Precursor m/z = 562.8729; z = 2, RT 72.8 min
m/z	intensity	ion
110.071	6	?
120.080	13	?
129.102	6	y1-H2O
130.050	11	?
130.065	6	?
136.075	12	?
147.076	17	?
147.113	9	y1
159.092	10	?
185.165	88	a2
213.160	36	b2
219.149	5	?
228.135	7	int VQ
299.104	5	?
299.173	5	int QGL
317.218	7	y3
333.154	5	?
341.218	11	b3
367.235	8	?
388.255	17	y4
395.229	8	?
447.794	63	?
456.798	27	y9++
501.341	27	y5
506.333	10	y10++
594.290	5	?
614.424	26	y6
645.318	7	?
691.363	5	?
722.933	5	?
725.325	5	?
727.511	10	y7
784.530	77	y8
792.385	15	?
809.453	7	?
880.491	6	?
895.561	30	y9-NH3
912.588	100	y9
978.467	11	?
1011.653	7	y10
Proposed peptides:
1. LVQGLILAAVK (very strong)
PTMs: none
Theoretical neutral mass: 1123.7329 Da
Matched intensity: 68%
Backbone bonds with an ion: 9 of 10
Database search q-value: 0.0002
Observed mass: 1123.731 Da

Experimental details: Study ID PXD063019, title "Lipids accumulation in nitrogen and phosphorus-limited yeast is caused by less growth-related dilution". Species listed for the study: Yarrowia lipolytica and Rhodotorula toruloides. Recorded for this sample: strain: IFO0880; material: cells; method: label-free data-dependent acquisition, Orbitrap Fusion Lumos. enzyme=trypsin. Acquired with HCD fragmentation.